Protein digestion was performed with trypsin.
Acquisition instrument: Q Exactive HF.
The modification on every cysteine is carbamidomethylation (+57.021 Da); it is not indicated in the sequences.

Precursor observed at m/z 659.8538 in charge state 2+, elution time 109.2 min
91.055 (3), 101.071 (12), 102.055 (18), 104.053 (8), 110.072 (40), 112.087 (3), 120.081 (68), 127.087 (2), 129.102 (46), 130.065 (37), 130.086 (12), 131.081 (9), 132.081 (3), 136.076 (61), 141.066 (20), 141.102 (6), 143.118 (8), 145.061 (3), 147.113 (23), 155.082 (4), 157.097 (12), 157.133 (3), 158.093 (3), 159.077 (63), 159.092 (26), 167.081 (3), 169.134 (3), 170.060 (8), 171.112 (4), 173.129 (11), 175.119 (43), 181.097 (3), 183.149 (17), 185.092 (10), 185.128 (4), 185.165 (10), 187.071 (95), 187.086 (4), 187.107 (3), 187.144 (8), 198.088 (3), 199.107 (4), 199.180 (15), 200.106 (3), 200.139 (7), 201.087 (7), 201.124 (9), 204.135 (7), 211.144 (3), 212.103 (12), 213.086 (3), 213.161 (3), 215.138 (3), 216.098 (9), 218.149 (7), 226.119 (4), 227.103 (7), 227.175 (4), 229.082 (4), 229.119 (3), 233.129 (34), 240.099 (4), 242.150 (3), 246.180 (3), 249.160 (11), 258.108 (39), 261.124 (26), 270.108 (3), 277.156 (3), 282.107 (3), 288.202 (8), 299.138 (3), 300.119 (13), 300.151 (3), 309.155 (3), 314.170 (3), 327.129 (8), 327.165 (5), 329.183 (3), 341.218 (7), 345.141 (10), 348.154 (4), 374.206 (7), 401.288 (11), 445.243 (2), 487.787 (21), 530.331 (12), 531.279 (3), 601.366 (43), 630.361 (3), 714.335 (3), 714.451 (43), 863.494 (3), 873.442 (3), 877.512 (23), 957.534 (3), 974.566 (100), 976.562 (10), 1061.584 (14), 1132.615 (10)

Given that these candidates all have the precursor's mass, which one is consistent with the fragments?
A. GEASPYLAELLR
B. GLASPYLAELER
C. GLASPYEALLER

Answer: A
Matched b and y ion counts: 12 for A, 4 for B and 6 for C.

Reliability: 0.99
Assigned peaks: 102.055 [imm(E)], 112.087 [imm(R-NH3)], 136.076 [imm(Y)], 157.097 [internal SP-CO], 157.133 [internal LA-CO], 158.093 [y1-NH3], 159.077 [a2], 167.081 [internal SP-H2O], 175.119 [y1], 185.092 [internal SP], 185.128 [internal LA], 187.071 [b2], 199.180 [internal LL-CO], 201.087 [internal EA], 227.175 [internal LL], 233.129 [internal PY-CO], 240.099 [b3-H2O], 249.160 [internal YL-CO], 258.108 [b3], 261.124 [internal PY], 277.156 [internal YL], 288.202 [y2], 314.170 [internal LAE], 327.129 [b4-H2O], 345.141 [b4], 348.154 [internal SPY], 374.206 [internal PYL], 401.288 [y3], 445.243 [internal PYLA], 487.787 [y8^2+], 530.331 [y4], 601.366 [y5], 714.451 [y6], 877.512 [y7], 957.534 [y8-NH3], 974.566 [y8]